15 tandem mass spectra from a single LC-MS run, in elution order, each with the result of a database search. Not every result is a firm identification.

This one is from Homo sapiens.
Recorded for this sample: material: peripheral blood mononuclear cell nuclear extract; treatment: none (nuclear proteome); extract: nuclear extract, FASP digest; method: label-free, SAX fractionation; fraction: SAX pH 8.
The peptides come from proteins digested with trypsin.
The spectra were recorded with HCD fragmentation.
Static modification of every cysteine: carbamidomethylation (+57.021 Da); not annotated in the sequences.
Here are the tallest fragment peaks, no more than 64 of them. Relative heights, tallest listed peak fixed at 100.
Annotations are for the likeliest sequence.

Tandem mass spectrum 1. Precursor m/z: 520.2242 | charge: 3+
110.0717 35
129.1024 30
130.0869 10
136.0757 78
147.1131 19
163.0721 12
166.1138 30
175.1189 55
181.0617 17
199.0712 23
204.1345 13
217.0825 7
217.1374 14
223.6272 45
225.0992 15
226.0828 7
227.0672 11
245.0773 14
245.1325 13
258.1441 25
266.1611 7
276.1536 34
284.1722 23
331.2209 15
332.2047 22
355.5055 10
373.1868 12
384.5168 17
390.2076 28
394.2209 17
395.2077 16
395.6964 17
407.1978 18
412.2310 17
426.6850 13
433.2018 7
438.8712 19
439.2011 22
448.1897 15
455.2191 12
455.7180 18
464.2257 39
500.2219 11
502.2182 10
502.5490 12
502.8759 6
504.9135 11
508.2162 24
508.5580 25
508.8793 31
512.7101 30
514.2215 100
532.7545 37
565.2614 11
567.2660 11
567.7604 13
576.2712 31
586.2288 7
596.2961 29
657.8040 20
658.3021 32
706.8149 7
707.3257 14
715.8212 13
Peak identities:
H immonium	110.0717
Y immonium	136.0757
y2++	166.1138
y1+	175.1189
a2+	217.0825
y3++	223.6272
int. SH	225.0992
b2-H2O+	227.0672
b2+	245.0773
y2+	331.2209
y9+++	384.5168
y6++	395.6964
y10+++	438.8712
y7-H2O++	455.2191
y7-NH3++	455.7180
y7++	464.2257
precursor-H2O+++	514.2215
y8++	532.7545
y9-H2O++	567.2660
y9-NH3++	567.7604
y9++	576.2712
y10++	657.8040
y10++ 13C	658.3021
First choice: EN[+0.9840]YSHHTQDDRR (confidence 0.98)
PTMs: deamidation on N2; Formula: C62H91N23O25; Precursor error: -3.1 ppm; Organism: Homo sapiens

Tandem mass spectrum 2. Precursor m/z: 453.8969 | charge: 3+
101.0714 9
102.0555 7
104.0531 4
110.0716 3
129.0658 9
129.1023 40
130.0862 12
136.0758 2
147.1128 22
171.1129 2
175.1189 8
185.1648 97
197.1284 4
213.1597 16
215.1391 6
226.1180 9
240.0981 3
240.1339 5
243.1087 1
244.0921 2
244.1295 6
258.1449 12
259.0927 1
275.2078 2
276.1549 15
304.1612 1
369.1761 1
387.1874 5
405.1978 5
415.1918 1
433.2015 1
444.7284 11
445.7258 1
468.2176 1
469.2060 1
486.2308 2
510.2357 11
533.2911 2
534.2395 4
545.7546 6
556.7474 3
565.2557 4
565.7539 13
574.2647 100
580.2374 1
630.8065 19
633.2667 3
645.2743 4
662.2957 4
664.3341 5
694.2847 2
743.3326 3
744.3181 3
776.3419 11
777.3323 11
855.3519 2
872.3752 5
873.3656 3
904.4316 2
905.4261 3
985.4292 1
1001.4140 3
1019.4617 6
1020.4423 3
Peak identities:
Q immonium	101.0714
E immonium	102.0555
int. GA	129.0658
y1-H2O+	129.1023
y1-NH3+	130.0862
y1+	147.1128
int. IG	171.1129
a2+	185.1648
b2+	213.1597
int. NQ	243.1087
int. GAN[+0.9840]	244.0921
int. N[+0.9840]K	244.1295
y2-H2O+	258.1449
int. EE	259.0927
y2+	276.1549
y3-H2O+	387.1874
y3+	405.1978
int. N[+0.9840]KNQ	486.2308
y8++	510.2357
y4+	534.2395
y9++	545.7546
y10-H2O++	565.2557
y10-NH3++	565.7539
y10++	574.2647
y11++	630.8065
y5-NH3+	645.2743
y5+	662.2957
y6+	776.3419
y7+	904.4316
y8+	1019.4617
First choice: VIGAN[+0.9840]KNQEEEK (confidence 0.65) or VIGANKN[+0.9840]QEEEK (confidence 0.30)
Organism: Homo sapiens

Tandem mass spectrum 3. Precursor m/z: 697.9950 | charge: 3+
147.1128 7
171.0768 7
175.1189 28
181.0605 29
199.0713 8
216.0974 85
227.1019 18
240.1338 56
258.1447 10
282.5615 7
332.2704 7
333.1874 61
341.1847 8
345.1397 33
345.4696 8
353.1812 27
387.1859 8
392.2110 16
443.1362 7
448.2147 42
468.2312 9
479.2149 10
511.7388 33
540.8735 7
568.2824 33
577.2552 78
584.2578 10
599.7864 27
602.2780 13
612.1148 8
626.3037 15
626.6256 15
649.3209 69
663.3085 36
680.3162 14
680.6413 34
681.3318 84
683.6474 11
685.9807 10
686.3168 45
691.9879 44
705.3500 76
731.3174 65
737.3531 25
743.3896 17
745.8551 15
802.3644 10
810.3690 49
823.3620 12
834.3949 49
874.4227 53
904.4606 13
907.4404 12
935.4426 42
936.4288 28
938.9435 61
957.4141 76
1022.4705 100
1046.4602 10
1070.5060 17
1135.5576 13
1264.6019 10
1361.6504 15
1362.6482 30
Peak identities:
y1+	175.1189
b2-NH3+	199.0713
b2+	216.0974
int. EP	227.1019
int. EK-H2O	240.1338
int. EK	258.1447
y3+	333.1874
b3+	345.1397
y6++	353.1812
int. EKE	387.1859
y4+	448.2147
y8++	468.2312
b8++	479.2149
y9++	511.7388
y10++	568.2824
y5+	577.2552
b5-H2O+	584.2578
b5+	602.2780
y12++	681.3318
precursor-H2O+++	691.9879
y6+	705.3500
b6+	731.3174
y13++	745.8551
y14++	810.3690
y7+	834.3949
y15++	874.4227
y8+	935.4426
y16++	938.9435
b8+	957.4141
y9+	1022.4705
b9+	1070.5060
y10+	1135.5576
y11+	1264.6019
y12+	1361.6504
First choice: SQEKEEPEISTEKEDSAR (confidence 0.99)
PTMs: none; Formula: C84H138N24O38; Precursor error: +1.3 ppm; Organism: Homo sapiens

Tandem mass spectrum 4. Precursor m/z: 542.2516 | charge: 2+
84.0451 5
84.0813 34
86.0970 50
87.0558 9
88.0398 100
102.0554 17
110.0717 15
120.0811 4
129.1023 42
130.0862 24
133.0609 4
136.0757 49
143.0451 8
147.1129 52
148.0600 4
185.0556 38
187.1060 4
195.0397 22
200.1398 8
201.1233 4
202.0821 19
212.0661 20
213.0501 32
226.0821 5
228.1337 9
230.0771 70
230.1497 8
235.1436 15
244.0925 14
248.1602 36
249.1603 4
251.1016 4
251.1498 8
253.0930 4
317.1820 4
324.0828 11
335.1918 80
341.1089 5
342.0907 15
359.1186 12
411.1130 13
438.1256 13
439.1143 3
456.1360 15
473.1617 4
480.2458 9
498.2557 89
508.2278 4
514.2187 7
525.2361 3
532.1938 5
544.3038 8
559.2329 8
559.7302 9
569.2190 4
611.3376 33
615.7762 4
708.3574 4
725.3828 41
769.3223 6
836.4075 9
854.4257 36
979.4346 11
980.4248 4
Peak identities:
E-H2O immonium	84.0451
K-NH3 immonium	84.0813
L/I immonium	86.0970
N immonium	87.0558
a1+	88.0398
E immonium	102.0554
y1-H2O+	129.1023
y1-NH3+	130.0862
Y immonium	136.0757
y1+	147.1129
int. NI-CO	200.1398
a2+	202.0821
b2-H2O+	212.0661
b2-NH3+	213.0501
int. NE-H2O	226.0821
int. NI	228.1337
b2+	230.0771
y2-H2O+	230.1497
int. NE	244.0925
y2+	248.1602
int. YS	251.1016
y3-H2O+	317.1820
y3+	335.1918
b3-H2O+	341.1089
b3-NH3+	342.0907
b3+	359.1186
b4-NH3+	456.1360
b4+	473.1617
y4-H2O+	480.2458
y4+	498.2557
b5-NH3+	569.2190
y5+	611.3376
y6-NH3+	708.3574
y6+	725.3828
y7-H2O+	836.4075
y7+	854.4257
First choice: DNENIYSTK (confidence 0.99)
PTMs: none; Formula: C45H70N12O19; Precursor error: +0.6 ppm; Organism: Homo sapiens

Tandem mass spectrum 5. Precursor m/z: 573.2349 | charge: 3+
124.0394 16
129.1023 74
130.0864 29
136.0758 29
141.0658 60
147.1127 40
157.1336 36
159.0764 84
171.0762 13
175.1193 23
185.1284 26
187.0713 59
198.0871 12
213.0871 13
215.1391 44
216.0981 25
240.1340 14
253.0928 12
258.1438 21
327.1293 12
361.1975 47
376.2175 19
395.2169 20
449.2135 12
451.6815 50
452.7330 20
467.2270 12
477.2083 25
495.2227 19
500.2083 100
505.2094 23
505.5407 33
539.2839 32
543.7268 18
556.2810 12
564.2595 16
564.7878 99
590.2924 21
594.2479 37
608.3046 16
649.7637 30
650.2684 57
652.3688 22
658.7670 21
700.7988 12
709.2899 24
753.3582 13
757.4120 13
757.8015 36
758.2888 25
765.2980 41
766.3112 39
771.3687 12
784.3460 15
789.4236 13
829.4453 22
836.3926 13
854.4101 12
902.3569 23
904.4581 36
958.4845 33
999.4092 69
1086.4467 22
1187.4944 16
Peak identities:
a2+	159.0764
y1+	175.1193
b2+	187.0713
int. NT-H2O	198.0871
int. NT	216.0981
int. HD	253.0928
y2+	361.1975
y6++	451.6815
b9++	477.2083
y7++	500.2083
y8++	543.7268
y9++	594.2479
y10-H2O++	649.7637
y4+	650.2684
y10++	658.7670
y11++	709.2899
y12-NH3++	757.8015
y5+	765.2980
y12++	766.3112
y6+	902.3569
y7+	999.4092
y8+	1086.4467
y9+	1187.4944
First choice: GENTETSPHDCEWR (confidence 0.99)
PTMs: only the fixed ones; Formula: C69H100N22O28S; Precursor error: +1.8 ppm; Organism: Homo sapiens

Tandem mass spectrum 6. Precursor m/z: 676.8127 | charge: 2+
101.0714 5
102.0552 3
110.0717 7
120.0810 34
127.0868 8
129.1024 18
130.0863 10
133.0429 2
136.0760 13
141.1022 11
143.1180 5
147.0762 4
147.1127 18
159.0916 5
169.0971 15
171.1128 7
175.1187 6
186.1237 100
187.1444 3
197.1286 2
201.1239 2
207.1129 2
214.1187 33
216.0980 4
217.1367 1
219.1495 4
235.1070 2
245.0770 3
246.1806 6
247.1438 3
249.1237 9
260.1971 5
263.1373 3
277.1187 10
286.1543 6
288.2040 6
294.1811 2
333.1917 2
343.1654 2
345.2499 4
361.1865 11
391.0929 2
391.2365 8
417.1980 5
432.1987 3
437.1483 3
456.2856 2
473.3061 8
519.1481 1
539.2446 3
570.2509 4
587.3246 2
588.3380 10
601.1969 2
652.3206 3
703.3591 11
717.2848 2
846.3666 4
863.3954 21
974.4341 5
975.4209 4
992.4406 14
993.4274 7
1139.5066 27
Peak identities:
Q immonium	101.0714
E immonium	102.0552
F immonium	120.0810
y1-H2O+	129.1024
y1-NH3+	130.0863
C(cam) immonium	133.0429
y1+	147.1127
a2+	186.1237
b2+	214.1187
int. VF-CO	219.1495
y2+	246.1806
int. VF	247.1438
int. FE-CO	249.1237
int. FE	277.1187
y5-NH3++	286.1543
a3+	333.1917
y3+	345.2499
b3+	361.1865
int. CN[+0.9840]D	391.0929
y7++	432.1987
int. FEC	437.1483
y4-NH3+	456.2856
y4+	473.3061
int. CN[+0.9840]DQ	519.1481
y9++	570.2509
y5+	588.3380
y6+	703.3591
y7-NH3+	846.3666
y7+	863.3954
y8-H2O+	974.4341
y8-NH3+	975.4209
y8+	992.4406
y9+	1139.5066
First choice: NVFECN[+0.9840]DQVVK (confidence 0.99)
PTMs: deamidation on N6; Formula: C57H89N15O21S; Precursor error: +2.2 ppm; Organism: Homo sapiens

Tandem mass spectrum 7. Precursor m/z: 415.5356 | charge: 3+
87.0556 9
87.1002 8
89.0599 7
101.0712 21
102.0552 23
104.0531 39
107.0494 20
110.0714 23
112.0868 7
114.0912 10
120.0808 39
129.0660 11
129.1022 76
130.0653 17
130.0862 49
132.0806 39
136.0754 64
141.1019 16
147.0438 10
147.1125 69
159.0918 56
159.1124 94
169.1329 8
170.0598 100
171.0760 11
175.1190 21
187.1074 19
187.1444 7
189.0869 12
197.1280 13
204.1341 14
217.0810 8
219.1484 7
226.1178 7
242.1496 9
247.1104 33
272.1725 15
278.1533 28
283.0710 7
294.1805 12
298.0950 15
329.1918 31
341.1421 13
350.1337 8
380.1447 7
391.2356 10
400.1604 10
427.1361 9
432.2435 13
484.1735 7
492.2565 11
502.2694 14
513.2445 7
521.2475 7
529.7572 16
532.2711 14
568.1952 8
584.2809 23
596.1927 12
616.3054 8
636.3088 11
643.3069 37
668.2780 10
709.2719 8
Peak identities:
Q immonium	101.0712
E immonium	102.0552
M immonium	104.0531
H immonium	110.0714
y1-H2O+	129.1022
y1-NH3+	130.0862
y1+	147.1125
W immonium	159.0918
y2+	278.1533
y3+	391.2356
int. CHE	427.1361
b3+	484.1735
y4-NH3+	502.2694
y8-NH3++	521.2475
y8++	529.7572
First choice: WCHEIQIMK (confidence 0.99)
PTMs: only the fixed ones; Formula: C55H85N15O14S2; Precursor error: +0.6 ppm; Organism: Homo sapiens

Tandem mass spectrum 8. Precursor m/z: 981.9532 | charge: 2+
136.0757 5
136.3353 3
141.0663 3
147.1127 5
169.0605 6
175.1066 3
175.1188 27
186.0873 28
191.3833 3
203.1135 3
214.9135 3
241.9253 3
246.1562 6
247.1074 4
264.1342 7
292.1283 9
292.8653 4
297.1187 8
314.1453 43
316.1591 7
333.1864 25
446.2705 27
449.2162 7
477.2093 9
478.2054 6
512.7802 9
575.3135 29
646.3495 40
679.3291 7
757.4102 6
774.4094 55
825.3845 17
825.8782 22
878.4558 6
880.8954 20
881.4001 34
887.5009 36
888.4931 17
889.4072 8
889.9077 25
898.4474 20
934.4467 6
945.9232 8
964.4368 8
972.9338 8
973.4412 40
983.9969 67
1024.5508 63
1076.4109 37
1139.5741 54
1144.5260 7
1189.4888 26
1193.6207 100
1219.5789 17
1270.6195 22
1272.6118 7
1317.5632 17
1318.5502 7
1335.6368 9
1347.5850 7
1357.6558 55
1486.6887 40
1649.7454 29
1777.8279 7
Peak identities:
Y immonium	136.0757
b2-NH3+	169.0605
y1+	175.1188
b2+	186.0873
y2+	246.1562
int. QY-CO	264.1342
int. QY	292.1283
b3-NH3+	297.1187
b3+	314.1453
y3-NH3+	316.1591
y3+	333.1864
y4+	446.2705
a4+	449.2162
b4+	477.2093
y9++	512.7802
y5+	575.3135
y6+	646.3495
y12++	679.3291
y7+	774.4094
y14++	825.3845
y15-NH3++	880.8954
y15-NH3++ 13C	881.4001
y8+	887.5009
y15++	889.4072
precursor-H2O++	972.9338
precursor-NH3++	973.4412
y9+	1024.5508
b9+	1076.4109
y10+	1139.5741
b10+	1189.4888
y11+	1270.6195
b11+	1317.5632
y12+	1357.6558
y13+	1486.6887
y14+	1649.7454
y15+	1777.8279
First choice: GQQYESMDHIQAELSAR (confidence 0.99)
PTMs: none; Formula: C81H127N25O30S; Precursor error: +0.9 ppm; Organism: Homo sapiens

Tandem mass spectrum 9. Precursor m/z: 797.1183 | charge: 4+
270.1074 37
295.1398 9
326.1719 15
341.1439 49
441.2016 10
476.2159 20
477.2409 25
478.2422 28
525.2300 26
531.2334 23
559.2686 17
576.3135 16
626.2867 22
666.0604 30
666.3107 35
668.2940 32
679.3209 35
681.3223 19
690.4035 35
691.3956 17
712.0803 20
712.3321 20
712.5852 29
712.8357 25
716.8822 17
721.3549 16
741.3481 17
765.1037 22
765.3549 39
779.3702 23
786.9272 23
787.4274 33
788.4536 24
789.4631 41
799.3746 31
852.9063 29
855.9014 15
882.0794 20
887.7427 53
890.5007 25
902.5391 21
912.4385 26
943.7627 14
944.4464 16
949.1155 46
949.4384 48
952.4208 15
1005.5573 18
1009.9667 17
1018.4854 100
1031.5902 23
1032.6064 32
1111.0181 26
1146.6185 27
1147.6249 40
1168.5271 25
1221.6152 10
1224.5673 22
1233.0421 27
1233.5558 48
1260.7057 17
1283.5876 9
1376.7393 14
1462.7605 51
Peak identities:
int. GPD	270.1074
int. PVE	326.1719
b4+	341.1439
y7++	476.2159
b6+	525.2300
y4+	531.2334
y5+	668.2940
y17+++	679.3209
b8+	721.3549
y27++++	765.1037
y27++++ 13C	765.3549
y20+++	779.3702
y14++	855.9014
y23+++	887.7427
y15++	912.4385
y25+++	949.1155
y17-NH3++	1009.9667
y17++	1018.4854
y19++	1111.0181
y20++	1168.5271
y21-NH3++	1224.5673
y21++	1233.0421
First choice: AGPDPSPVEDGQPDISRPFGSQPWHSCHK (confidence 0.90)
PTMs: only the fixed ones; Formula: C138H201N41O45S; Precursor error: +0.6 ppm; Organism: Homo sapiens

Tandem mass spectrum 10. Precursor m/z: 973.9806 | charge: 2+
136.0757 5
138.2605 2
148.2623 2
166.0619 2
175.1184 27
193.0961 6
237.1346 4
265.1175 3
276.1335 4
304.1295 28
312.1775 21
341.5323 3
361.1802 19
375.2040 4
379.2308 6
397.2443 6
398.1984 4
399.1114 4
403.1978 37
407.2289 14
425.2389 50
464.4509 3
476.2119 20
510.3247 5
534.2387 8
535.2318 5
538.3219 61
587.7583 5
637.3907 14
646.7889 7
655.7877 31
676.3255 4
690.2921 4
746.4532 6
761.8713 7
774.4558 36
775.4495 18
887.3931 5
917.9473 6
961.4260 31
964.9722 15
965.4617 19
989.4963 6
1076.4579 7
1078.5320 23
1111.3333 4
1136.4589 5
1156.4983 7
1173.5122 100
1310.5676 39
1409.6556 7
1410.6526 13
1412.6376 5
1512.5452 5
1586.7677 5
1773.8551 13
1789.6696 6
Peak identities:
y1+	175.1184
int. VH	237.1346
y3+	361.1802
a4+	397.2443
b4-H2O+	407.2289
b4+	425.2389
y4+	476.2119
a5+	510.3247
b5+	538.3219
b6+	637.3907
y11-H2O++	646.7889
y11++	655.7877
a7+	746.4532
y13++	761.8713
b7+	774.4558
y8+	961.4260
precursor-H2O++	964.9722
precursor-NH3++	965.4617
y9+	1076.4579
y10+	1173.5122
y11+	1310.5676
b14+	1586.7677
First choice: [-17.0265]-QLSILVHPDKNQDDADR (confidence 0.99)
PTMs: cyclisation to pyroglutamate on the N-terminus; Formula: C82H131N25O30; Precursor error: -1.4 ppm; Organism: Homo sapiens

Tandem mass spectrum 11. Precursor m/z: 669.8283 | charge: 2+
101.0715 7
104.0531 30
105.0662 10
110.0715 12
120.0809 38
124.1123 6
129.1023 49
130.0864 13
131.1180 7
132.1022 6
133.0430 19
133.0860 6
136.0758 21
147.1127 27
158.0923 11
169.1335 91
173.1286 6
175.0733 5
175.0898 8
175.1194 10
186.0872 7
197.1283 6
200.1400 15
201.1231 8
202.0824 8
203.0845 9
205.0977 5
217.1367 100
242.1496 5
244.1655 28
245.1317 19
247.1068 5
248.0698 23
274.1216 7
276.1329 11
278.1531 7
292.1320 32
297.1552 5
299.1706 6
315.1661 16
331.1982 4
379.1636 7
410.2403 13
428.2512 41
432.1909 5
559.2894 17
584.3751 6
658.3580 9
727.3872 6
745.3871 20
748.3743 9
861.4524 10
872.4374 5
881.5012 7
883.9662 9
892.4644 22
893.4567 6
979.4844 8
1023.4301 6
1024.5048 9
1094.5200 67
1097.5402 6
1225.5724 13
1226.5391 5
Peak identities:
M immonium	104.0531
F immonium	120.0809
y1-H2O+	129.1023
y1-NH3+	130.0864
y1+	147.1127
a2+	217.1367
y2+	244.1655
b2+	245.1317
y3+	331.1982
y4-H2O+	410.2403
y4+	428.2512
y5+	559.2894
y6+	658.3580
y7-H2O+	727.3872
y7+	745.3871
y8+	892.4644
y9+	979.4844
y10+	1094.5200
y11+	1225.5724
First choice: IMN[+0.9840]SFSVMPSPK (confidence 0.99)
PTMs: deamidation on N3; Formula: C59H95N13O18S2; Precursor error: +4.6 ppm; Organism: Homo sapiens

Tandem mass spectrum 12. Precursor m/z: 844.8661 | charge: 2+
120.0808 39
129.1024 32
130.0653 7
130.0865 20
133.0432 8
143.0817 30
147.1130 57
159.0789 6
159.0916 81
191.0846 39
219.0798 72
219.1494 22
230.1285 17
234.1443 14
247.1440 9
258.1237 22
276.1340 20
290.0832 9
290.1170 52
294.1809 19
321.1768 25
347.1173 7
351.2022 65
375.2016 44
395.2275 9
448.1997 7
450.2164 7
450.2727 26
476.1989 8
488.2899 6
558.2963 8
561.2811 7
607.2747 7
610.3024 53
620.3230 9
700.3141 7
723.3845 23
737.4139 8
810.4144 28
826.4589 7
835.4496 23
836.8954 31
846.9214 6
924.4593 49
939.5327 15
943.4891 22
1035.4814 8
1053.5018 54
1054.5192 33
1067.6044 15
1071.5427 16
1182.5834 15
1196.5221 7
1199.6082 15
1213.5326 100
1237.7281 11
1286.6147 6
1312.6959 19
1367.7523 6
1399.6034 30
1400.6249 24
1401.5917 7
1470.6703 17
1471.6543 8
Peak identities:
F immonium	120.0808
y1-H2O+	129.1024
y1-NH3+	130.0865
C(cam) immonium	133.0432
y1+	147.1130
W immonium	159.0916
a2+	191.0846
b2+	219.0798
int. AW-CO	230.1285
int. AW	258.1237
int. CE	290.0832
b3+	290.1170
y2+	294.1809
int. WC	347.1173
y3+	351.2022
a4+	448.1997
y4+	450.2727
b4+	476.1989
y10++	607.2747
y5+	610.3024
y11++	700.3141
y6+	723.3845
y7+	810.4144
y8+	924.4593
y9-H2O+	1035.4814
y9+	1053.5018
y10+	1213.5326
y11+	1399.6034
First choice: SMAWCENSICVGFK (confidence 0.99)
PTMs: only the fixed ones; Formula: C72H109N19O22S3; Precursor error: +1.2 ppm; Organism: Homo sapiens

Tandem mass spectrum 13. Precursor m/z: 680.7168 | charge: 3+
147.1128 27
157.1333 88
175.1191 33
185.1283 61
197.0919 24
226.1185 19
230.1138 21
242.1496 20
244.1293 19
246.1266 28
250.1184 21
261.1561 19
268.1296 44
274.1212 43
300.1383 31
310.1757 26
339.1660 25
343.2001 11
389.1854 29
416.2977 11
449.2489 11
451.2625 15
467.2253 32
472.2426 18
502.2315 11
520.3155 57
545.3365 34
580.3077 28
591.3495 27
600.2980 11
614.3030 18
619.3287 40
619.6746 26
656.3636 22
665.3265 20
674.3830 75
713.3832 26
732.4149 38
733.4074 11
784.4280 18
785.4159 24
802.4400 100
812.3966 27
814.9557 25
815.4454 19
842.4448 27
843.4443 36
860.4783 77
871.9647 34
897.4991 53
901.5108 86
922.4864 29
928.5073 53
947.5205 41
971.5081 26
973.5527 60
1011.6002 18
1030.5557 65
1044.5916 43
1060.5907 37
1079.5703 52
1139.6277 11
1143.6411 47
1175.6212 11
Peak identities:
a2+	157.1333
y1+	175.1191
b2+	185.1283
int. LQ	242.1496
int. DK	244.1293
y3+	416.2977
b8++	449.2489
y7++	451.2625
int. LDKD	472.2426
y4+	545.3365
b6+	656.3636
y5+	674.3830
y6-H2O+	784.4280
y6-NH3+	785.4159
y6+	802.4400
y14++	871.9647
b8+	897.4991
y7+	901.5108
y15++	928.5073
y8+	1030.5557
b10+	1139.6277
y9+	1143.6411
First choice: ALLDKDLQIEVQEELKR (confidence 0.99)
PTMs: none; Formula: C89H154N24O30; Precursor error: +1.1 ppm; Organism: Homo sapiens

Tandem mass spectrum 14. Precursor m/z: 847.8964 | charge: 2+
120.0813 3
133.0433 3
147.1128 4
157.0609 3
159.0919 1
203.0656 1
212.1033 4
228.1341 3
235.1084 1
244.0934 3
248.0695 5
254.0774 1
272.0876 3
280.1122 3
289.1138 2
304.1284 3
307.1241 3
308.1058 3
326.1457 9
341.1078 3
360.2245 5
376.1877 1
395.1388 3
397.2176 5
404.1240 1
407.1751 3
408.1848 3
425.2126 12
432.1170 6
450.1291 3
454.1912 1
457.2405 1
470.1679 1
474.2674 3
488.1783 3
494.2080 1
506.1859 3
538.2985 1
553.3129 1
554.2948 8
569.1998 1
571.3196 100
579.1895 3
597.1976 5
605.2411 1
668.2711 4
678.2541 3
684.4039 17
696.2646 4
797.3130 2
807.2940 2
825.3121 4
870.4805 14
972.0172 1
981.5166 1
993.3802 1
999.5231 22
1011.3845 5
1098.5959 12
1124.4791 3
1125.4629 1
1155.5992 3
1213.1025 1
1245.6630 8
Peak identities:
F immonium	120.0813
C(cam) immonium	133.0433
y1+	147.1128
W immonium	159.0919
b2+	203.0656
int. PN	212.1033
int. SC	248.0695
b3-H2O+	272.0876
int. CF-CO	280.1122
int. CF	308.1058
int. PNN	326.1457
y3+	360.2245
int. FVE	376.1877
int. SCF	395.1388
int. CFV	407.1751
int. PNNV	425.2126
b4-H2O+	432.1170
b4+	450.1291
y4-NH3+	457.2405
y4+	474.2674
int. SCFV	494.2080
y5-NH3+	554.2948
a5+	569.1998
y5+	571.3196
b5-H2O+	579.1895
b5+	597.1976
a6+	668.2711
b6-H2O+	678.2541
y6+	684.4039
b6+	696.2646
a7+	797.3130
b7-H2O+	807.2940
b7+	825.3121
y7+	870.4805
y8-H2O+	981.5166
b8-H2O+	993.3802
y8+	999.5231
b8+	1011.3845
y9+	1098.5959
b9+	1124.4791
y10+	1245.6630
First choice: N[+0.9840]SSCFVEWIPNNVK (confidence 0.99)
PTMs: deamidation on N1; Formula: C75H111N19O24S; Precursor error: +0.7 ppm; Organism: Homo sapiens

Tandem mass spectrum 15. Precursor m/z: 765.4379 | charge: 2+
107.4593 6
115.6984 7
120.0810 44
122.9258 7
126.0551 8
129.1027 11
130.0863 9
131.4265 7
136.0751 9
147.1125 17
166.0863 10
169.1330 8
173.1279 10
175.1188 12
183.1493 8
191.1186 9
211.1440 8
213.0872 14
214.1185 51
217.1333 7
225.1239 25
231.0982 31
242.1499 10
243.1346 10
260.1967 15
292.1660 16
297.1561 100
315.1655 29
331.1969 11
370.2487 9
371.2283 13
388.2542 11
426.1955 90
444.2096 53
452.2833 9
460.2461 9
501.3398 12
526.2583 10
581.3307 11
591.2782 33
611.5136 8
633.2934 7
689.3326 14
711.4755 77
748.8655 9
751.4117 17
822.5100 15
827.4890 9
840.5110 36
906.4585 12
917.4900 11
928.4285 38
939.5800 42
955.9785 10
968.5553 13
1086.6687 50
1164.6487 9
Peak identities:
F immonium	120.0810
y1-H2O+	129.1027
y1-NH3+	130.0863
y1+	147.1125
int. PI-CO	183.1493
int. PI	211.1440
int. TE-H2O	213.0872
b2+	214.1185
int. TE	231.0982
int. IQ	242.1499
y2+	260.1967
b3-H2O+	297.1561
b3+	315.1655
y3-NH3+	371.2283
y3+	388.2542
b4-H2O+	426.1955
b4+	444.2096
int. PIIQ	452.2833
y4+	501.3398
b5+	591.2782
y6+	711.4755
y7-H2O+	822.5100
y7+	840.5110
y8+	939.5800
First choice: [+43.0058]-GLTEFVEPIIQIK (confidence 0.90)
PTMs: carbamylation on the N-terminus; Formula: C71H116N16O21; Precursor error: +7.3 ppm; Organism: Homo sapiens